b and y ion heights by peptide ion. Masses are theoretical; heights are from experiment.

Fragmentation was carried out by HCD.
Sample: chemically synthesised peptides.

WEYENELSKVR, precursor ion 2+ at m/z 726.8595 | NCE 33
175.119/17 = y1
274.187/9 = y2
316.129/50 = b2
402.282/7 = y3
423.246/5 = y7(2+)
479.193/9 = b3
487.767/5 = y8(2+)
489.314/23 = y4
569.299/30 = y9(2+)
602.398/25 = y5
608.235/2 = b4
633.820/11 = y10(2+)
731.441/17 = y6
845.484/52 = y7
974.527/43 = y8
1137.590/100 = y9
1266.632/24 = y10
1278.600/5 = b10

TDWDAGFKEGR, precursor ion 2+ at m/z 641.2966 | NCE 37
175.119/14 = y1
217.082/29 = b2
232.140/47 = y2
318.677/4 = y5(2+)
347.188/8 = y6(2+)
361.183/22 = y3
382.706/26 = y7(2+)
403.161/5 = b3
440.220/14 = y8(2+)
489.278/25 = y4
518.188/8 = b4
533.259/15 = y9(2+)
590.773/5 = y10(2+)
636.346/18 = y5
646.247/1 = b6
693.368/77 = y6
764.405/100 = y7
879.432/77 = y8
1065.511/21 = y9
1180.538/3 = y10

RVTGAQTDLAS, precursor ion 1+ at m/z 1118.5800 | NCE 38
256.177/6 = b2
357.224/7 = b3
485.283/13 = b5
613.342/5 = b6
714.389/7 = b7
829.416/100 = b8
942.500/6 = b9
1013.537/9 = b10

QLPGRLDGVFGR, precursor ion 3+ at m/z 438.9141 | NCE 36
175.119/12 = y1
232.140/6 = y2
242.150/3 = b2
379.209/17 = y3
460.259/3 = y8(2+)
478.277/2 = y4
488.770/18 = y9(2+)
535.299/34 = y5
537.296/100 = y10(2+)
593.838/3 = y11(2+)
650.326/9 = y6
763.410/12 = y7

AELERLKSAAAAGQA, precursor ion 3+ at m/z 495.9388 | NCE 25
201.087/71 = b2
218.114/8 = y2
275.135/4 = y3
314.171/7 = b3
443.214/2 = b4
464.267/1 = b8(2+)
499.785/4 = b9(2+)
535.304/14 = b10(2+)
570.822/59 = b11(2+)
606.341/100 = b12(2+)
634.852/64 = b13(2+)
643.365/75 = y13(2+)
698.881/49 = b14(2+)
712.399/14 = b6
840.494/6 = b7
927.526/1 = b8
998.563/2 = b9
1069.600/3 = b10

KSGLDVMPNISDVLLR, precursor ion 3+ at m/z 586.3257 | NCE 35
175.119/18 = y1
288.203/9 = y2
386.240/3 = b4
401.287/18 = y3
414.718/2 = b8(2+)
471.739/1 = b9(2+)
500.355/37 = y4
501.267/13 = b5
513.801/22 = y9(2+)
528.281/3 = b10(2+)
579.321/2 = y10(2+)
600.335/41 = b6
615.382/43 = y5
702.414/100 = y6
731.376/62 = b7
815.499/23 = y7
929.541/17 = y8
942.471/36 = b9
1026.594/20 = y9
1055.555/2 = b10

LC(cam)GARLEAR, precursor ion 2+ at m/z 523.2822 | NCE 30
175.119/21 = y1
246.156/100 = y2
274.122/11 = b2
331.143/1 = b3
358.214/2 = y6(2+)
386.725/7 = y7(2+)
466.740/4 = y8(2+)
488.283/6 = y4
558.282/4 = b5
671.366/2 = b6
800.408/80 = b7
871.445/16 = b8

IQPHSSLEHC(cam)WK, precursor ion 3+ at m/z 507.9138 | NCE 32
147.113/12 = y1
242.150/35 = b2
315.644/6 = y4(2+)
333.192/16 = y2
480.224/3 = y7(2+)
493.223/26 = y3
523.740/11 = y8(2+)
592.269/76 = y9(2+)
630.282/29 = y4
640.796/100 = y10(2+)
759.324/13 = y5
872.408/6 = y6
959.440/21 = y7
1046.472/77 = y8
1183.531/8 = y9

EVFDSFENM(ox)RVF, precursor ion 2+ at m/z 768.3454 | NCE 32
166.086/29 = y1
229.118/100 = b2
265.155/7 = y2
376.187/9 = b3
421.256/33 = y3
479.726/4 = y7(2+)
491.214/7 = b4
568.291/21 = y4
578.246/6 = b5
654.290/5 = y10(2+)
682.334/73 = y5
811.377/85 = y6
958.445/56 = y7
1045.477/81 = y8
1160.504/56 = y9
1307.573/35 = y10